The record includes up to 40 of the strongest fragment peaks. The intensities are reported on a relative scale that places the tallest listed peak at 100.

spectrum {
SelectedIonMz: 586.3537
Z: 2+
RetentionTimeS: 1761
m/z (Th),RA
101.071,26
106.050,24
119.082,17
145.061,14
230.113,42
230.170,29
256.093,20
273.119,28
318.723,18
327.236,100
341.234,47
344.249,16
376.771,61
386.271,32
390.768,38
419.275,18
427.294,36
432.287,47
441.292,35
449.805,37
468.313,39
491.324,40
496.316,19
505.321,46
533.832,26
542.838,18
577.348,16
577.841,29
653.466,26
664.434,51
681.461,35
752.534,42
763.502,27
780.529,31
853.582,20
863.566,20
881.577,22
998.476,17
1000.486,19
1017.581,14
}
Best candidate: (tmt)-RVPVVTQGS
Posterior probability: 0.99
Chemical formula: C48[13C]4H91N14[15N]O15 | Calculated mass: 1170.6924 Da | Bond coverage: 6 of 8 | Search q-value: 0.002 | Source protein: Complement C3 (C3, P01026) | Location: 386-394 | Neutral mass: 1170.693 Da | Cleavage: one end was not made by the enzyme | Order not shown by the fragments: V2-V4
Identified fragments:
101.071	imm(Q)
106.050	y1
145.061	y2-H2O
230.113	int. TQ
230.170	cleaved tag
273.119	y3-H2O
341.234	b4 2+
386.271	b1
390.768	b5 2+
432.287	b6-H2O 2+
441.292	b6 2+
468.313	b2-NH3
496.316	b7-H2O 2+
505.321	b7 2+
533.832	b8 2+
577.348	precursor-H2O 2+
577.841	precursor-NH3 2+
653.466	a4
664.434	b4-NH3
681.461	b4
752.534	a5
763.502	b5-NH3
780.529	b5
853.582	a6
863.566	b6-H2O
881.577	b6

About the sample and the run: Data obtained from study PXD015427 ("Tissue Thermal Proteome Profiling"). Biological source: Rattus norvegicus. Protease for the digest: trypsin. Note that the data were acquired on Q Exactive with HCD fragmentation.